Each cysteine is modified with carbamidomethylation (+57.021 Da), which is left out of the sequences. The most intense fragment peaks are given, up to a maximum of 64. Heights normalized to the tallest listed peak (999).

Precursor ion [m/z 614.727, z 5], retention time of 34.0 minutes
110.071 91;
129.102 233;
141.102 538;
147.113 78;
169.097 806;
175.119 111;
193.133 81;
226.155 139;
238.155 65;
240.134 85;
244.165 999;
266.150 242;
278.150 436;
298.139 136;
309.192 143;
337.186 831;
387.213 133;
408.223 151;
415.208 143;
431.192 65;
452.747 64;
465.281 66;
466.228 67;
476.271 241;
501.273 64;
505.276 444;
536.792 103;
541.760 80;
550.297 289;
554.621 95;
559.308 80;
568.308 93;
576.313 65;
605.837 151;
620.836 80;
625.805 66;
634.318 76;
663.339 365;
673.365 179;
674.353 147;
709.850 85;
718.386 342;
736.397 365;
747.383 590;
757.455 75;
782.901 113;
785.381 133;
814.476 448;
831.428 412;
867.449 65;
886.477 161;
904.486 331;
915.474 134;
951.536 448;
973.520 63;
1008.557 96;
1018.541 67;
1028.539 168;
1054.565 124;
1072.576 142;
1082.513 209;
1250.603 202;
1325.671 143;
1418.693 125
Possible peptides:
#1 EAAKPAPAPAPAPAPAPAPAPEAPKEPAFDPK (strong)
Bond coverage: 15 of 31
Protein: Myosin light chain 4 (MYL4, P12829)
Position in protein: 11-42
Taxon: Homo sapiens
Observed mass: 3068.599 Da
Labelled peaks: 129.102 y(1)-H2O, 141.102 internal-PA-CO, 147.113 y(1), 169.097 internal-PA, 226.155 y(2)-H2O, 240.134 b(5)-H2O++, 244.165 y(2), 266.150 internal-PAP, 298.139 internal-APE, 337.186 internal-PAPA, 408.223 b(9)-H2O++, 431.192 internal-PAFD, 452.747 b(10)++, 466.228 internal-PAPEA, 501.273 b(11)++, 505.276 internal-PAPAPA, 536.792 b(12)++, 550.297 y(10)++, 554.621 y(16)+++, 568.308 b(6), 576.313 b(13)-H2O++, 620.836 b(14)++, 663.339 y(12)++, 674.353 y(6), 718.386 b(8)-H2O, 736.397 b(8), 747.383 y(14)++, 782.901 y(15)++, 785.381 y(7)-H2O, 831.428 y(16)++, 886.477 b(10)-H2O, 904.486 b(10), 915.474 y(18)++, 1028.539 y(9), 1054.565 b(12)-H2O, 1072.576 b(12), 1325.671 y(12)

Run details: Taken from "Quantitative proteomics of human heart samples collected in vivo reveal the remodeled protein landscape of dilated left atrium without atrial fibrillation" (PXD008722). Biological source: Homo sapiens. The protease here was trypsin. The peptide ions were fragmented by HCD; the mass spectrometer was Q Exactive.